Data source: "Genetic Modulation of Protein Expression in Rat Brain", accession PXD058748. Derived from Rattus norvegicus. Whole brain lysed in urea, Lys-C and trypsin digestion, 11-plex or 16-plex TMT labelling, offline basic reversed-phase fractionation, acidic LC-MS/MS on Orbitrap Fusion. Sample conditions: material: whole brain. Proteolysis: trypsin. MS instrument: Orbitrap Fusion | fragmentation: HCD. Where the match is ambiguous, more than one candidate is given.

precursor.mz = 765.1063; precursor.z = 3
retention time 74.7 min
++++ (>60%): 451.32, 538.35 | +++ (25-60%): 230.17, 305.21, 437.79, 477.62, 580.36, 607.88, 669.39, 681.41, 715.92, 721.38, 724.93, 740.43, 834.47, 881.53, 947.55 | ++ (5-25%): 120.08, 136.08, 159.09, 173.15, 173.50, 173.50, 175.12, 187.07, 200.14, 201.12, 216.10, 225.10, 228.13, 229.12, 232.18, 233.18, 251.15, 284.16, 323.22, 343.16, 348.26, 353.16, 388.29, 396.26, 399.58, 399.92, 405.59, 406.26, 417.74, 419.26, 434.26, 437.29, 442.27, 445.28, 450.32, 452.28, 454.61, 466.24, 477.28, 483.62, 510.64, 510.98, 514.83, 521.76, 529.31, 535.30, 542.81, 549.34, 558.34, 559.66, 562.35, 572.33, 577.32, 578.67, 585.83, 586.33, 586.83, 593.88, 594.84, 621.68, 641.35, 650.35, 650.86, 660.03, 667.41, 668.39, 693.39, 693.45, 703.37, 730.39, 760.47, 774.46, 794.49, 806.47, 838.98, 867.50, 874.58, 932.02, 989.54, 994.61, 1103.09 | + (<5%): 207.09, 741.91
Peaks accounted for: 451.32 -> y1 | 580.36 -> y2 | 693.45 -> y3 | 794.49 -> y4 | 881.53 -> y5 | 994.61 -> y6 | 434.26 -> b1 | 535.30 -> b2 | 721.38 -> b3 | 834.47 -> b4 | 947.55 -> b5 | 542.81 -> b6++ | 586.33 -> b7++ | 650.35 -> b8++ | 562.35 -> y2-H2O | 703.37 -> b3-H2O | 577.32 -> b7-H2O++ | 641.35 -> b8-H2O++ | 406.26 -> a1 | 693.39 -> a3 | 806.47 -> a4 | 353.16 -> HSQ internal | 466.24 -> LHSQ internal | 159.09 -> W immonium | 305.21 -> intact tag | 586.83 -> b7++ isotope
Rank 1: [TMTpro]-ETWILHSQISTIEK[TMTpro], 99%
Mods: a TMTpro tag on the N-terminus and a TMTpro tag on K14 | Calculated monoisotopic mass: 2292.2975 Da | Source protein: Myotubularin related protein 7 (Mtmr7, A0A8I6GGY0) | Taxon: Rattus norvegicus | Precursor neutral mass: 2292.297 Da